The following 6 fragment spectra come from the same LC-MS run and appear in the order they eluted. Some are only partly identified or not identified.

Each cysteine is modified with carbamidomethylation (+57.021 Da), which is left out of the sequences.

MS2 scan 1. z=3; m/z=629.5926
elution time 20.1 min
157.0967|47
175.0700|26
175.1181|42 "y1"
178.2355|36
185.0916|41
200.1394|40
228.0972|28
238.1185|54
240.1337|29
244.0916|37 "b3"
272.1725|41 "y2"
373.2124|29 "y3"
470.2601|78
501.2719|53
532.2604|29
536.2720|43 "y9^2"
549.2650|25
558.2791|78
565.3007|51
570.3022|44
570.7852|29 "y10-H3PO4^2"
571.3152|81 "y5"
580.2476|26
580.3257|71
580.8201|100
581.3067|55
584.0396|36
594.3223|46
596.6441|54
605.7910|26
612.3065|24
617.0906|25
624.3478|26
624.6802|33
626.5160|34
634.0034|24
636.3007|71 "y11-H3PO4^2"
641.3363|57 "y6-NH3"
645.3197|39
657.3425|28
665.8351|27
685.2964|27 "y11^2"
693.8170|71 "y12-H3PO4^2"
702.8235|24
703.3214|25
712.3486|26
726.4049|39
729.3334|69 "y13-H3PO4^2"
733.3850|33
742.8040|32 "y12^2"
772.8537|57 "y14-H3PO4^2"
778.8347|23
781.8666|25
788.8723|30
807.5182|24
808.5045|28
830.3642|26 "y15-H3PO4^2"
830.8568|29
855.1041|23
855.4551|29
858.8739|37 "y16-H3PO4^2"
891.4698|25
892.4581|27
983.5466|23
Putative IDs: {"AGDSADMS(ph)PCRSPTTPR picked at isotope +1": "98%"}
Molecular formula: C70H117N24O31PS2

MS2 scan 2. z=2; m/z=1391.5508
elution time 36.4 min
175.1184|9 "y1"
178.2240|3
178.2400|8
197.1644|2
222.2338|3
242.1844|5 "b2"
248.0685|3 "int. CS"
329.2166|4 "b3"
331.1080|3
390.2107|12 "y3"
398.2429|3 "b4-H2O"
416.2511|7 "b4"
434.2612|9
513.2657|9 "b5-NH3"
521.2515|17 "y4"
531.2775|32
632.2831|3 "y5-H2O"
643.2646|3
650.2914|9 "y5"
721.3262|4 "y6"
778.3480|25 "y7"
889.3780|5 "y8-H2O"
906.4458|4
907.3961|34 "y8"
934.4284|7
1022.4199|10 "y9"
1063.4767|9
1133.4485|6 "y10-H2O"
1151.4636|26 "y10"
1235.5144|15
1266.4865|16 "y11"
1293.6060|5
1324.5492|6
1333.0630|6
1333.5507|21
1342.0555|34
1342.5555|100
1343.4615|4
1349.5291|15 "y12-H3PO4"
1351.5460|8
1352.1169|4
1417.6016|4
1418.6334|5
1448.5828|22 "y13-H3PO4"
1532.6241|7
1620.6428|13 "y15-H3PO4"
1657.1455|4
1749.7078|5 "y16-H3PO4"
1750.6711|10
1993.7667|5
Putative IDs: {"KLSSNCSGVEGDVT(ph)DEDEGAEMSQR picked at isotope +2": "90%", "KLSSN(deam)CS(ph)GVEGDVTDEDEGAEMSQR picked at isotope +1": "10%"}
Molecular formula: C104H171N32O51PS2

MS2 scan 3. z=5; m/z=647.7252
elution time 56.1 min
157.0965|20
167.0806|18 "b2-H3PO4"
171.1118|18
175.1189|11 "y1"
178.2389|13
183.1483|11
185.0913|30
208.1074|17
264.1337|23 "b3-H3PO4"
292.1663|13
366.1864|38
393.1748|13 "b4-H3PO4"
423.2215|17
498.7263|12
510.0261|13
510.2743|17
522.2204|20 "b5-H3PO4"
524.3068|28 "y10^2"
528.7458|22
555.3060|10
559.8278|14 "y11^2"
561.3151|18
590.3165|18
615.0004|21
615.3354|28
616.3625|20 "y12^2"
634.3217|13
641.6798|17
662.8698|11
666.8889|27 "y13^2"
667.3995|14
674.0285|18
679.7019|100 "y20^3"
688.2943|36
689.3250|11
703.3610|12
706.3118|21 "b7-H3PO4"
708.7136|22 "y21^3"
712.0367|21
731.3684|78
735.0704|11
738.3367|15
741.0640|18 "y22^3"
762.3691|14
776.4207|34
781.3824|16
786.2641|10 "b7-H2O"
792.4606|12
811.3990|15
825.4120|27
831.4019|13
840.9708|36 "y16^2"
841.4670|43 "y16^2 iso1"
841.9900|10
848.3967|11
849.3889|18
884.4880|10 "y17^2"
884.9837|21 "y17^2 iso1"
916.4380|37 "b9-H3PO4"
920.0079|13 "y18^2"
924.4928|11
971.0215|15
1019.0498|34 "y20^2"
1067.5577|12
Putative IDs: {"S(ph)PPEEPSPLPSPTASPNHTLAPASPAPVRPR": "80%", "SPPEEPS(ph)PLPSPTASPNHTLAPASPAPVRPR": "15%"}

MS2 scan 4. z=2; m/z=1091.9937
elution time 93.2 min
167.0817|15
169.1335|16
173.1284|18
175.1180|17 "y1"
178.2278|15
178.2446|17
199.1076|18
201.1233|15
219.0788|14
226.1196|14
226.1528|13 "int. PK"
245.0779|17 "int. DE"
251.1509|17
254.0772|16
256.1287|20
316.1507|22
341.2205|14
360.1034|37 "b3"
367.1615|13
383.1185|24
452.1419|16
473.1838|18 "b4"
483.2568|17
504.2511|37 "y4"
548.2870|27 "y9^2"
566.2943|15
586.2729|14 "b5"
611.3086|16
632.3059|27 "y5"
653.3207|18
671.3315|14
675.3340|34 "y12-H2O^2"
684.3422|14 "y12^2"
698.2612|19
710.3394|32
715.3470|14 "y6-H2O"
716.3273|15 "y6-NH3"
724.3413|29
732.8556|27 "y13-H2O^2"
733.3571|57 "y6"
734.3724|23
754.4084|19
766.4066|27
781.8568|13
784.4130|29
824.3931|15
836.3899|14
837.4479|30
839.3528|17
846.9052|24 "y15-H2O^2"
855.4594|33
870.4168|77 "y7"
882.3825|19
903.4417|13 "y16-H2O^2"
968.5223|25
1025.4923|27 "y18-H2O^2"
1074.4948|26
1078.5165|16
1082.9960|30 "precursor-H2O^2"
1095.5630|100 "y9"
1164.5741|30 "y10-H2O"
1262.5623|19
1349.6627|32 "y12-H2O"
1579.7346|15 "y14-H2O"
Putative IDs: {"DDEILDDGQSPKHTQSQNR": "90%"}
Molecular formula: C87H139N29O37

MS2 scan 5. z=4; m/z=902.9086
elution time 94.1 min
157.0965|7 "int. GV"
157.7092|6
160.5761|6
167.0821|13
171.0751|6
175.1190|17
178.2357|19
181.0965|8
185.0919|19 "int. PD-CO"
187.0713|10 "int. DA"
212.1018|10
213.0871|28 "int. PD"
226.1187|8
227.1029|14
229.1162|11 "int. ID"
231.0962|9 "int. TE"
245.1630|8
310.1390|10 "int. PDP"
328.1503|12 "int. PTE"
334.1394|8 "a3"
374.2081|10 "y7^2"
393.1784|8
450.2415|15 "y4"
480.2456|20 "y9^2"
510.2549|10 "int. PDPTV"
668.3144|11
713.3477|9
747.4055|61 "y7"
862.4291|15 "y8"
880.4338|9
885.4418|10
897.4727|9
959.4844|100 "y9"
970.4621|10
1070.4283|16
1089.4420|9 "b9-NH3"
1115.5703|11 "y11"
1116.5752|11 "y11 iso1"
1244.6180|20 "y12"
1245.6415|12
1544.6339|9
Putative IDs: {"EMTKWNSNDFIDAFAS(ph)PTEVEGVPDPTVMATK picked at isotope +1": "30%", "EMTKWNS(ph)NDFIDAFASPTEVEGVPDPTVMATK picked at isotope +1": "10%", "EMT(ph)KWNSNDFIDAFASPTEVEGVPDPTVMATK picked at isotope +1": "10%"}

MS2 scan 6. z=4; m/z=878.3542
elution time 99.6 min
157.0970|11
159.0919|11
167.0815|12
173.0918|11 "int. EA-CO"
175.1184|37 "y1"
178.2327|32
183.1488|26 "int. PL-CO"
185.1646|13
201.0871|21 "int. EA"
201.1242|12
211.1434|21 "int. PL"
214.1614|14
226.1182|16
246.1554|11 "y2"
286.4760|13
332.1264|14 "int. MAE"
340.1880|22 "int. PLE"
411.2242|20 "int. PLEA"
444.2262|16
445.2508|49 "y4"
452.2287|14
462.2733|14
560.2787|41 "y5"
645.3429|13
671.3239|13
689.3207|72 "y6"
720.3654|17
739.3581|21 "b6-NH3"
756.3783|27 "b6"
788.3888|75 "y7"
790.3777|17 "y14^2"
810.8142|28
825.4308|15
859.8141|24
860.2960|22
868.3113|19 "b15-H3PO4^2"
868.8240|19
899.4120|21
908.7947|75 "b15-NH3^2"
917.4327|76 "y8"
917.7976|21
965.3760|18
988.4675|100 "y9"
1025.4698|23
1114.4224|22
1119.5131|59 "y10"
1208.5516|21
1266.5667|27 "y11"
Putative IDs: {"QQFHSKPADS(ph)DS(ph)DDDPLEAFMAEVEDQAAR picked at isotope +1": "80%", "QQFHS(ph)KPADS(ph)DSDDDPLEAFMAEVEDQAAR picked at isotope +1": "5%", "QQFHS(ph)KPADSDS(ph)DDDPLEAFMAEVEDQAAR picked at isotope +1": "5%"}

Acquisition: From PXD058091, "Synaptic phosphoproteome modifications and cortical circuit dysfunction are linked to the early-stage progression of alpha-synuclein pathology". Species: Mus musculus. The sample: strain: C57; material: sensorimotor cortex homogenate; treatment: alpha-synuclein preformed fibrils; time: 3 months post-injection; extract: phosphopeptide enrichment (PolyMAC). The proteins underwent trypsin digestion. Acquisition details: instrument Orbitrap Fusion Lumos, fragmentation HCD.